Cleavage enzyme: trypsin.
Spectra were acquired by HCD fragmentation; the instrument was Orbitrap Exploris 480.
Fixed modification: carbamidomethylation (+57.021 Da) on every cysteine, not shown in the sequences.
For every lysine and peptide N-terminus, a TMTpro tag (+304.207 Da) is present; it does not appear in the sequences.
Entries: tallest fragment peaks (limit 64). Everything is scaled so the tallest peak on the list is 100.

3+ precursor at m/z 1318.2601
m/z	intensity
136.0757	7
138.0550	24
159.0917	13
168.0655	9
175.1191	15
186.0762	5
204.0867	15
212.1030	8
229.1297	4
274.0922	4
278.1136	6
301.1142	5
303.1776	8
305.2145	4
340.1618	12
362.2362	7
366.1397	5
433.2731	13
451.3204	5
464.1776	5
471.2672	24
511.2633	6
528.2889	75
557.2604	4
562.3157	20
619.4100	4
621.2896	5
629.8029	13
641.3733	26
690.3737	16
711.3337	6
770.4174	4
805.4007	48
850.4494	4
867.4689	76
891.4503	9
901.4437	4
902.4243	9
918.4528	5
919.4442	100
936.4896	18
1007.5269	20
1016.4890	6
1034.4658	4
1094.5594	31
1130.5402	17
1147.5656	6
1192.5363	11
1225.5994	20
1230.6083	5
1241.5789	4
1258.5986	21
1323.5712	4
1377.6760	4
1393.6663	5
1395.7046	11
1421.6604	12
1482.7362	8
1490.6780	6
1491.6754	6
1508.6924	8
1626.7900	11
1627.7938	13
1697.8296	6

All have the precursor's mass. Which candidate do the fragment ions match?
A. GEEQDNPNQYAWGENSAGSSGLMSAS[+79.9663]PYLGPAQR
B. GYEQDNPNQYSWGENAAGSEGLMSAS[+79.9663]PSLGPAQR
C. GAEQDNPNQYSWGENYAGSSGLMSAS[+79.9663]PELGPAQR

C, peptide GAEQDNPNQYSWGENYAGSSGLMSAS[+79.9663]PELGPAQR.

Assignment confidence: good
Marked peaks: {"136.0757": "immonium Y", "159.0917": "immonium W", "175.1191": "y(1)", "212.1030": "int. NP", "278.1136": "int. NY", "301.1142": "int. GEN", "303.1776": "y(2)", "305.2145": "tag ion", "340.1618": "int. PNQ", "362.2362": "b(1)", "433.2731": "b(2)", "464.1776": "int. GENY", "471.2672": "y(4)", "511.2633": "y(5)-17", "528.2889": "y(5)", "562.3157": "b(3)", "641.3733": "y(6)", "690.3737": "b(4)", "770.4174": "y(7)", "805.4007": "b(5)", "850.4494": "y(8)-17", "867.4689": "y(8)", "891.4503": "a(6)", "902.4243": "b(6)-17", "919.4442": "b(6)", "936.4896": "y(9)-98", "1007.5269": "y(10)-98", "1016.4890": "b(7)", "1034.4658": "y(9)", "1094.5594": "y(11)-98", "1130.5402": "b(8)", "1192.5363": "y(11)", "1225.5994": "y(12)-98", "1230.6083": "a(9)", "1241.5789": "b(9)-17", "1258.5986": "b(9)", "1323.5712": "y(12)", "1393.6663": "a(10)", "1395.7046": "y(14)-98", "1421.6604": "b(10)", "1482.7362": "y(15)-98", "1490.6780": "b(11)-18", "1491.6754": "b(11)-17", "1508.6924": "b(11)", "1626.7900": "y(17)-98", "1627.7938": "y(17)-98 13C", "1697.8296": "y(18)-98"}